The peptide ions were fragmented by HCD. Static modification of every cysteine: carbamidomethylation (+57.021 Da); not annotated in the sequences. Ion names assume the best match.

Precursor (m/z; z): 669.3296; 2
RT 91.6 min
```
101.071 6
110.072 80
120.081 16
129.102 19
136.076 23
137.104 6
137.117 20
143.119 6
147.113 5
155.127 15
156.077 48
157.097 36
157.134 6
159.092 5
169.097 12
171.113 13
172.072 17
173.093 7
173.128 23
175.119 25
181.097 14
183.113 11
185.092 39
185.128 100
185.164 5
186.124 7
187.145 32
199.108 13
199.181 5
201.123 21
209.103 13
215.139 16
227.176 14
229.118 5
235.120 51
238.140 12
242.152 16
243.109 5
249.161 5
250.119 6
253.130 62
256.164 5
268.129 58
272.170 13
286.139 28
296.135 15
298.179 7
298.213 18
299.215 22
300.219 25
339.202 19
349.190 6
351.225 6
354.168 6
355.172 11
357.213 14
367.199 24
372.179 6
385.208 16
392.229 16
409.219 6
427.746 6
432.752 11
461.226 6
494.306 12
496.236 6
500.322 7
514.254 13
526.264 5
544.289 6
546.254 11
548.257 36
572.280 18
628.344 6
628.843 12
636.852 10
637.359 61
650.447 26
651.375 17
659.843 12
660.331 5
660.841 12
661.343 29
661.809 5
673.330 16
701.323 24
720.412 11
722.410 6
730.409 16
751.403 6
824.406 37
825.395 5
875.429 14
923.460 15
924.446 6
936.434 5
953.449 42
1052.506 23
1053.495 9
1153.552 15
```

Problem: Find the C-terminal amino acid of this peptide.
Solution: H, that is, histidine.

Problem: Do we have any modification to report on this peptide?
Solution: No, none to report.

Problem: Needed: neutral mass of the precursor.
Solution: (m/z − 1.00728) × 2 = 1336.645 Da.

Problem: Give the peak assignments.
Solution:
156.077 y1 +H
253.130 y2 +P
461.226 y4 +AH
548.257 y5 +S
661.343 y6 +I
824.406 y7 +Y
953.449 y8 +E
1052.506 y9 +V
1153.552 y10 +T
185.092 b2 +SP
286.139 b3 +T
385.208 b4 +V
514.254 b5 +E
235.120 y2-H2O
372.179 y3-H2O
268.129 b3-H2O
367.199 b4-H2O
496.236 b5-H2O
157.097 a2
357.213 a4
660.331 parent-H2O^2
296.135 int SAH
298.179 int PTV
409.219 int ISAH
110.072 Imm-H
136.076 Imm-Y

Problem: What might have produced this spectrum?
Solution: SPTVEYISAHPH
Certainty: near certain, 99%

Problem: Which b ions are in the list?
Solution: b2, b3, b4 and b5.